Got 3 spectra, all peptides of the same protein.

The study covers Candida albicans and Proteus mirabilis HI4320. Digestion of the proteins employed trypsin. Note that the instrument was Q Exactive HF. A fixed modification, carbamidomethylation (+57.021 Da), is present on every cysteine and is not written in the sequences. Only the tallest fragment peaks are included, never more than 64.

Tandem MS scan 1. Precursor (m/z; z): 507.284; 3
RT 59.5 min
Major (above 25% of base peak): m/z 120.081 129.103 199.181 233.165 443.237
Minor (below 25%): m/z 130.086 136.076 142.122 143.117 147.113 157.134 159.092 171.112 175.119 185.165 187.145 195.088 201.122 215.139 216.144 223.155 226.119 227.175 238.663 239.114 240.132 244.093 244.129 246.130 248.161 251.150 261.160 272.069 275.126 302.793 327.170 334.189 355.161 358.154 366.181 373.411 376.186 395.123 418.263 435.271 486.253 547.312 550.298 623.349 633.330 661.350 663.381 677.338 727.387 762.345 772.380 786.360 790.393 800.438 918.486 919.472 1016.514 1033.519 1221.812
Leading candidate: IIFIDKENEGLTK
Certainty: near certain
Peak assignments:
120.081	F immonium
129.103	y1-H2O
130.086	y1-NH3
143.117	int. GL-CO
147.113	y1
171.112	int. GL
199.181	a2
201.122	y4-NH3²⁺
227.175	b2
233.165	int. IF-CO
244.093	int. EN
244.129	int. DK
248.161	y2
261.160	int. IF
376.186	int. FID
418.263	y4
486.253	int. IDKE
547.312	y5
661.350	y6
772.380	y7-H2O
790.393	y7
918.486	y8
1033.519	y9
Probable second peptide in the scan: ITHIDFLR/2 at m/z 507.79, with y1 175.119, b2 215.139, y3 435.271, y4 550.298, y5 663.381, y6 800.438

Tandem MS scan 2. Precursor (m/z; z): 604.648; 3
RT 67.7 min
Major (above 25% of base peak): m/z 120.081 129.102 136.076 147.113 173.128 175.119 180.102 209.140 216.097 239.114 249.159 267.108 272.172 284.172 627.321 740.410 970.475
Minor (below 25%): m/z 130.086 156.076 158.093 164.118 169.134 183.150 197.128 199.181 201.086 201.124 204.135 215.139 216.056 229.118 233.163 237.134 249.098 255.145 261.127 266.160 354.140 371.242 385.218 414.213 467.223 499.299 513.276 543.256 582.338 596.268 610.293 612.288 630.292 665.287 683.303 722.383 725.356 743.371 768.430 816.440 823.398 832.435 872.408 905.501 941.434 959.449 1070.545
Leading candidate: YIHESLESIINQTHK
Certainty: near certain
Peak assignments:
129.102	y1-H2O
130.086	y1-NH3
136.076	Y immonium
147.113	y1
249.159	a2
266.160	y2-H2O
284.172	y2
354.140	int. HES
385.218	y3
414.213	b3
467.223	int. IHES
513.276	y4
543.256	b4
610.293	y5-NH3
627.321	y5
630.292	b5
722.383	y6-H2O
725.356	b6-H2O
740.410	y6
743.371	b6
872.408	b7
941.434	b8-H2O
959.449	b8

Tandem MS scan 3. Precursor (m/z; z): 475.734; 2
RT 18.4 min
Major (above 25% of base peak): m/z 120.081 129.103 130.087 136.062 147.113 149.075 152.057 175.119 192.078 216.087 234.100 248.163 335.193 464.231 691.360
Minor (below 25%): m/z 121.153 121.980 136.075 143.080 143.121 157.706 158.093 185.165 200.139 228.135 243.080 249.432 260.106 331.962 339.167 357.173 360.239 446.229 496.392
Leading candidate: MQNIESTK
Certainty: near certain
Peak assignments:
129.103	y1-H2O
130.087	y1-NH3
147.113	y1
243.080	b2-NH3
248.163	y2
260.106	b2
335.193	y3
446.229	y4-H2O
464.231	y4
691.360	y6

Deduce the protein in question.
Glycosyl transferase (PMI3195, B4F151, Proteus mirabilis).

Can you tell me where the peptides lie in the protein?
MQNIESTK (1-8), YIHESLESIINQTHK (21-35), IIFIDKENEGLTK (64-76).

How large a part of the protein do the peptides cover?
Together they cover 36 out of 260 residues (14%).